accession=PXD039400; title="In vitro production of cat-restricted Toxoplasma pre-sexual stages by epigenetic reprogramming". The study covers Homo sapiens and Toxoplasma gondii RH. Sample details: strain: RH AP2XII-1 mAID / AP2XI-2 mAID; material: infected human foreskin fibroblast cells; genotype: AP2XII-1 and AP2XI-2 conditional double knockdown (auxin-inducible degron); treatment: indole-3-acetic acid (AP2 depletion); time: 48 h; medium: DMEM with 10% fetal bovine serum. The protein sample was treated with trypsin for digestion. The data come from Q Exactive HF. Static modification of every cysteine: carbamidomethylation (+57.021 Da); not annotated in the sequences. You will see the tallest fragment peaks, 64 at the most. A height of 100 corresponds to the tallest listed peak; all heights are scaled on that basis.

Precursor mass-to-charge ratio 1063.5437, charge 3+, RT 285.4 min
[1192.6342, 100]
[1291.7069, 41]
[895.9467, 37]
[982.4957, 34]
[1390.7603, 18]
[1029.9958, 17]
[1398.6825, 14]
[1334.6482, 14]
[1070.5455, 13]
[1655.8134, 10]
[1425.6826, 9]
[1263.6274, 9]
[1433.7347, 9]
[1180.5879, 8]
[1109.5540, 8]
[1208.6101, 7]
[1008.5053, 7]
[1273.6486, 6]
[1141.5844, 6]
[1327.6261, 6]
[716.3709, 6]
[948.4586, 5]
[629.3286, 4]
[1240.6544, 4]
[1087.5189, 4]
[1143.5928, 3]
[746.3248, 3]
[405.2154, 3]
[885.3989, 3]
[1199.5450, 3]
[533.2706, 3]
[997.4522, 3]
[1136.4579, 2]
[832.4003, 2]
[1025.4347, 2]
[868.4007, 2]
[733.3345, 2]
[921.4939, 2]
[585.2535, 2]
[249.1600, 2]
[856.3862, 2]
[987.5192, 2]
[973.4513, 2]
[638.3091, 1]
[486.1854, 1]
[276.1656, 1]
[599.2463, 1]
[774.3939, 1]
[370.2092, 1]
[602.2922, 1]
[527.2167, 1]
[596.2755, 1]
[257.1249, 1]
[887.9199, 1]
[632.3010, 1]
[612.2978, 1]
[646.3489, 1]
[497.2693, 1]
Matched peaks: y10 1192.6342, y11 1291.7069, y8 982.4957, y12 1390.7603, y21-17^2 1263.6274, y19-18^2 1141.5844, y5 629.3286, b19-18^2 1143.5928, b3 405.2154, b4 533.2706, y7-17 868.4007, a2 249.1600, internal-LQQ 370.2092, internal-QQ 257.1249, y5-17 612.2978, b5 646.3489
Proposed peptide: YLQQIQDLYSFDFHVVPIPQQPEEVR (prob. 90%)
Mods: none
Calculated mass: 3187.5978 Da
Error: +3.6 ppm
Cleavages seen: 8 of 25
Source protein: ATPase ASNA1 homolog (TGVEG_231190, B9PGU1)
Protein's organism: Toxoplasma gondii
Measured neutral mass: 3187.609 Da